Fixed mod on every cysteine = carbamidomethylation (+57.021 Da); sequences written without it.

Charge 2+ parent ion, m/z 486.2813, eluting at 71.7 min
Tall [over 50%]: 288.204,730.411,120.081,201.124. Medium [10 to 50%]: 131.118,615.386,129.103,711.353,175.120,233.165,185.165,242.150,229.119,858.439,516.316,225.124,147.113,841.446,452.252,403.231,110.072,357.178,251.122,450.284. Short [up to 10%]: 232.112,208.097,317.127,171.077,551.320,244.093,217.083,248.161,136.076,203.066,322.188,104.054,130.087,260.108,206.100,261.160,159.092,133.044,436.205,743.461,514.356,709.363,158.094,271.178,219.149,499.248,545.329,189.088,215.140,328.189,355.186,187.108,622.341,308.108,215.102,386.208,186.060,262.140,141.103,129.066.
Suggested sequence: LQDVIDLR
Certainty: 50%
Close rivals: LQDVLDLR, 50%
Leucine and isoleucine cannot be told apart here.
Observed mass: 970.548 Da
Assignments under the best match: 158.094: y1-17; 175.120: y1; 225.124: b2-17; 242.150: b2; 271.178: y2-17; 288.204: y2; 328.189: internal DVI; 357.178: b3; 386.208: y3-17; 403.231: y3; 516.316: y4; 551.320: b5-18; 615.386: y5; 730.411: y6; 841.446: y7-17

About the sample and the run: The material is from Homo sapiens. Recorded for this sample: material: brain tumor tissue; clinical group: meningioma. For digestion, trypsin was used. Spectra were acquired by HCD fragmentation; the instrument was Q Exactive.